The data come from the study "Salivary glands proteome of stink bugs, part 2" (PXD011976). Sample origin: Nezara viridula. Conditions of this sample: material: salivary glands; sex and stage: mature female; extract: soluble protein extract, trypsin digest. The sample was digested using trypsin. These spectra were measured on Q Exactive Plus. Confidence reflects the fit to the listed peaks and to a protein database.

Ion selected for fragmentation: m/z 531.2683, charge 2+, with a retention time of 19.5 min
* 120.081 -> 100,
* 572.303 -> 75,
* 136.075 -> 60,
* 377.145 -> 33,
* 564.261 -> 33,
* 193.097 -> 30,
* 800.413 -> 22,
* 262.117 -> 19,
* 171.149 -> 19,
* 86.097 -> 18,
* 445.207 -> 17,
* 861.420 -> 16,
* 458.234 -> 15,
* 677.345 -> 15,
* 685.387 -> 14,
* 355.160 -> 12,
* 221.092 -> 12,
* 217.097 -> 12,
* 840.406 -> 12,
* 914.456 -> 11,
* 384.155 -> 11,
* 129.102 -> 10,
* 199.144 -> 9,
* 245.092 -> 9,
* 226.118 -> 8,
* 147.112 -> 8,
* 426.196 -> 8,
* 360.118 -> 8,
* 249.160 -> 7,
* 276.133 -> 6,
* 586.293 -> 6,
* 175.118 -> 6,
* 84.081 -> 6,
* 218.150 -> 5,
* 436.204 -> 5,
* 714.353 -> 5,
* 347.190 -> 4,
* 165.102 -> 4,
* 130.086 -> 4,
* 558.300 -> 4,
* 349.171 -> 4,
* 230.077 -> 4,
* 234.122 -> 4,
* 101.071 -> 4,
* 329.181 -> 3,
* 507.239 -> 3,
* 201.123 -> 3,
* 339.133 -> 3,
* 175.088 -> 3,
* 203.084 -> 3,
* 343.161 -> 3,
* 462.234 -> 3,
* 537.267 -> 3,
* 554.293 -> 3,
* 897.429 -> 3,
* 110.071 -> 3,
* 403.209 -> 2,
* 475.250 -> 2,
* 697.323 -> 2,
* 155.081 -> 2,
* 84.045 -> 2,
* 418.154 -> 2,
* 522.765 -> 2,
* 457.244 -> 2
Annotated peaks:
147.112: y1
218.150: y2
347.190: y3
475.250: y4
572.303: y5
685.387: y6
800.413: y7
914.456: y8
262.117: b2
377.145: b3
129.102: y1-H2O
130.086: y1-NH3
201.123: y2-NH3
329.181: y3-H2O
457.244: y4-H2O
554.293: y5-H2O
897.429: y8-NH3
245.092: b2-NH3
360.118: b3-NH3
697.323: b6-H2O
234.122: a2
226.118: internal-PQ
230.077: internal-ND
343.161: internal-NDL
355.160: internal-PQE
426.196: internal-PQEA
84.045: imm E-H2O
84.081: imm K-NH3
86.097: imm L/I
101.071: imm Q
120.081: imm F
Candidate sequences: {"FNDLPQEAK": "firm, 99%"}
Molecular formula: C47H72N12O16
Calculated mass: 1060.5189 Da
Precursor error: +2.9 ppm
Intensity explained: 55%
Bond coverage: 8 of 8
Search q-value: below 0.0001
From protein: Adenylosuccinate synthetase (NEZAVI_LOCUS3802, A0A9P0EAX0)
Taxon: Nezara viridula
Order not fixed by the main ion series: none
Likely co-fragmented peptide: GYYLGASSDK, charge 2, m/z 530.75; its peaks: b2 221.092, y3 349.171, b3 384.155, y4 436.204, y5 507.239, y6 564.261, y7 677.345, y8 840.406